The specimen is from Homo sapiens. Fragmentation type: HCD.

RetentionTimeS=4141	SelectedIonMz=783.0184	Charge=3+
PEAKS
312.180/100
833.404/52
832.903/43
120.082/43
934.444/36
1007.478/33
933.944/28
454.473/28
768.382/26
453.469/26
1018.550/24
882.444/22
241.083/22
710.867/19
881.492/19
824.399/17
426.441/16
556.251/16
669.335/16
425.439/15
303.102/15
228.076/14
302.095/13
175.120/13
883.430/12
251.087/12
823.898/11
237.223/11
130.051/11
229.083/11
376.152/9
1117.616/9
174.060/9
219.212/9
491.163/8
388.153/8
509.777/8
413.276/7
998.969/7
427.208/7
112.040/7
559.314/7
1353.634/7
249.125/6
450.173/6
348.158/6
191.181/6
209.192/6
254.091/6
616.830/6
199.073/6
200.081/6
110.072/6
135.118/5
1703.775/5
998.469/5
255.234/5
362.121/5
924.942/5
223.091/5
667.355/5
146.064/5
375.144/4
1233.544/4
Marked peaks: {"110.072": "immonium H", "120.082": "immonium F", "175.120": "y1", "312.180": "y2", "427.208": "y3", "509.777": "y8^2", "556.251": "y4", "559.314": "y9^2", "616.830": "y10^2", "667.355": "y11^2", "669.335": "y5", "710.867": "y12^2", "768.382": "y13^2", "823.898": "y14-H2O^2", "824.399": "y14-H2O^2 M+1", "832.903": "y14^2", "833.404": "y14^2 M+1", "881.492": "y7", "882.444": "y15^2", "1018.550": "y8", "1117.616": "y9"}
Peptide candidates: {"M[Oxidation]EFC[Carbamidomethyl]VEDSTDVHVLIEDHR": "99%"}
Formula: C98H151N27O36S2
Error: +3.3 ppm
Intensity explained: 50%
Cleavages seen: 14 of 18